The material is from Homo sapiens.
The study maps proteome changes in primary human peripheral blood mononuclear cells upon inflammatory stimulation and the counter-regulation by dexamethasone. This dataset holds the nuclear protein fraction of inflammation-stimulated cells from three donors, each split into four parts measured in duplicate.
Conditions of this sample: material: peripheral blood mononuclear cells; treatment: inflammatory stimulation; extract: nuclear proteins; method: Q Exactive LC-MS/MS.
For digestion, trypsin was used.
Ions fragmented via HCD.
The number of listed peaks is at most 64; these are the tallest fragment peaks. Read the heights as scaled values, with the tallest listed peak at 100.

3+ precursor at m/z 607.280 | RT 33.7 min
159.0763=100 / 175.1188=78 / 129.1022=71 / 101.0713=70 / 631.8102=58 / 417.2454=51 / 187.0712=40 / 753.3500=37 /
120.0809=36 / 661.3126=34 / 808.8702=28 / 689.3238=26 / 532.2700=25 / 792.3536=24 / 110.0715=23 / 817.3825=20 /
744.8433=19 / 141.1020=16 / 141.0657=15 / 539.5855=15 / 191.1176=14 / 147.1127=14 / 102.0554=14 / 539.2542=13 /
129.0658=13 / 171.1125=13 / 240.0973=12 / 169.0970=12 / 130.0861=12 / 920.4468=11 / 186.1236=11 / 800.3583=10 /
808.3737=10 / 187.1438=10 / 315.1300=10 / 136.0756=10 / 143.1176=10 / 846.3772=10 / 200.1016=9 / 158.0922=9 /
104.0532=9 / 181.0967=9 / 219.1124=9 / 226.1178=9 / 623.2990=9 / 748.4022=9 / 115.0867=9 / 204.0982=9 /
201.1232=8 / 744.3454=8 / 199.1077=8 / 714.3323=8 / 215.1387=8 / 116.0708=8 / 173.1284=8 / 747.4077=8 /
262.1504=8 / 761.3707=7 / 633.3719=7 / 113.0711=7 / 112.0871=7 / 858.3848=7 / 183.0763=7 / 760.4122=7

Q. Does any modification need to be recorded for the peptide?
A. Negative.

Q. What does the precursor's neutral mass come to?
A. The value is 1818.818 Da, the product of (m/z − 1.00728) and 3.

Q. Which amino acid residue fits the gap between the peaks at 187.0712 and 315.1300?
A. The gap equals 128.0588 and corresponds to glutamine (Q), which has a residue mass of 128.0586.

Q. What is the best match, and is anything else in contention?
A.
1. DAQQDARDKMEDIER | confident, 99%

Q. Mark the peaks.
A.
101.0713: imm. Q
102.0554: imm. E
104.0532: imm. M
112.0871: imm. R-NH3
158.0922: y_1-NH3
159.0763: a_2
175.1188: y_1
187.0712: b_2
200.1016: int AQ
315.1300: b_3
417.2454: y_3
532.2700: y_4
623.2990: y_10-NH3++
631.8102: y_10++
661.3126: y_5
689.3238: y_11++
744.3454: y_12-H2O++
744.8433: y_12-NH3++
753.3500: y_12++
792.3536: y_6
808.3737: y_13-H2O++
808.8702: y_13-NH3++
817.3825: y_13++
920.4468: y_7

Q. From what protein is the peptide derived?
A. Structural maintenance of chromosomes protein 3 (SMC3, Q9UQE7), residues 258 to 272.

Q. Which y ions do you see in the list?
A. y1, y3, y4, y5, y6, y7, y10, y11, y12 and y13.

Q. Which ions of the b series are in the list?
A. b2 and b3.

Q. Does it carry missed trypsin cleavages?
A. Missed sites: 2, after R7 and K9.